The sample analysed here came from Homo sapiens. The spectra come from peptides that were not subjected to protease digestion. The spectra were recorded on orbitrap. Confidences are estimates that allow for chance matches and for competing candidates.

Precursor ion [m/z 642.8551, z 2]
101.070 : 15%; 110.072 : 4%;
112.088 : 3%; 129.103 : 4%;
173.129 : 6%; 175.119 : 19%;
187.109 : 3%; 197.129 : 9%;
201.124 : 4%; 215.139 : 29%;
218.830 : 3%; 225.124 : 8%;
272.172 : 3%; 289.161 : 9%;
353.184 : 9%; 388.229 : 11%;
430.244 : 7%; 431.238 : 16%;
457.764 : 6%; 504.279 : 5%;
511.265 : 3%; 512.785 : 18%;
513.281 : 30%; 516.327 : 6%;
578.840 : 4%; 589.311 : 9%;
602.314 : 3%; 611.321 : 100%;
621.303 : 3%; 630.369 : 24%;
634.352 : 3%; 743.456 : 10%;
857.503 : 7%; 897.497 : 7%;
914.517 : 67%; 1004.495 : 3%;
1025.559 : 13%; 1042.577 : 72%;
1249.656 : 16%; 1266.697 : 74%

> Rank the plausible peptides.
1. EIQGNINKVNR 99%

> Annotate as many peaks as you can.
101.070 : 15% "?"; 110.072 : 4% "?";
112.088 : 3% "immonium R-NH3"; 129.103 : 4% "?";
173.129 : 6% "?"; 175.119 : 19% "y1";
187.109 : 3% "?"; 197.129 : 9% "?";
201.124 : 4% "?"; 215.139 : 29% "a2";
218.830 : 3% "?"; 225.124 : 8% "b2-H2O";
272.172 : 3% "?"; 289.161 : 9% "y2";
353.184 : 9% "b3-H2O"; 388.229 : 11% "y3";
430.244 : 7% "?"; 431.238 : 16% "?";
457.764 : 6% "y8^2+"; 504.279 : 5% "?";
511.265 : 3% "?"; 512.785 : 18% "?";
513.281 : 30% "y9-NH3^2+"; 516.327 : 6% "y4";
578.840 : 4% "?"; 589.311 : 9% "?";
602.314 : 3% "?"; 611.321 : 100% "?";
621.303 : 3% "?"; 630.369 : 24% "y5";
634.352 : 3% "prec-NH3^2+"; 743.456 : 10% "y6";
857.503 : 7% "y7"; 897.497 : 7% "?";
914.517 : 67% "y8"; 1004.495 : 3% "?";
1025.559 : 13% "y9-NH3"; 1042.577 : 72% "y9";
1249.656 : 16% "?"; 1266.697 : 74% "?"

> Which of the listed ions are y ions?
y1, y2, y3, y4, y5, y6, y7, y8 and y9.

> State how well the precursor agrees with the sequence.
The theoretical value, m/z 642.8546, yields a relative error of +0.8 ppm.